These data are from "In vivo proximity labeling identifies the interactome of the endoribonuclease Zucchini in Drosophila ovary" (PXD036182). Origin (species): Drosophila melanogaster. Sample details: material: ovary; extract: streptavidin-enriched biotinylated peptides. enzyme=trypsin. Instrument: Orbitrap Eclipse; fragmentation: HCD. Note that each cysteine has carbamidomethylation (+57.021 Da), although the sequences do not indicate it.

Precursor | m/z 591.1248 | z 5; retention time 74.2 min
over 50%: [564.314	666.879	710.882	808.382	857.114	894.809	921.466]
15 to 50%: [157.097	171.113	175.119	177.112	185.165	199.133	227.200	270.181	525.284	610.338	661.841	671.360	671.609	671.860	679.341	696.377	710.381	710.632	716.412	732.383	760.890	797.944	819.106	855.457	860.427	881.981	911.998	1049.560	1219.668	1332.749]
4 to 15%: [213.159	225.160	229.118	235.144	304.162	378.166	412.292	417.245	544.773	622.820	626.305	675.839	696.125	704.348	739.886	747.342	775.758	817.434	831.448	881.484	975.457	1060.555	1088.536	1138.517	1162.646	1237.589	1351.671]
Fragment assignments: 175.119 (y1 +R), 304.162 (y2 +E), 417.245 (y3 +L), 564.314 (y4 +F), 679.341 (y5 +D), 808.382 (y6 +E), 921.466 (y7 +I), 1049.560 (y8 +K), 525.284 (y8^2), 1162.646 (y9 +L), 1219.668 (y10 +G), 610.338 (y10^2), 1332.749 (y11 +L), 666.879 (y11^2), 716.412 (y12^2 +V), 797.944 (y13^2 +Y), 855.457 (y14^2 +D), 911.998 (y15^2 +L), 775.758 (y19^3), 857.114 (y21^3 +DE), 894.809 (y22^3 +L), 171.113 (b2 +IG), 270.181 (b3 +V), 760.890 (b13^2), 157.097 (GV internal), 185.165 (VL-28 internal), 213.159 (VL internal), 229.118 (LD internal), 378.166 (DYV internal), 412.292 (LGLK internal)
Best candidate: IGVLDESRMKLDYVLGLKIEDFLER (prob. 99%)
Chemical formula: C133H219N33O40S
Precursor mass error: +1.3 ppm
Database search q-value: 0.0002
Taxon: Drosophila melanogaster
Observed mass: 2950.588 Da
Order taken from the database: I1-G2, D5-E6, S7-K10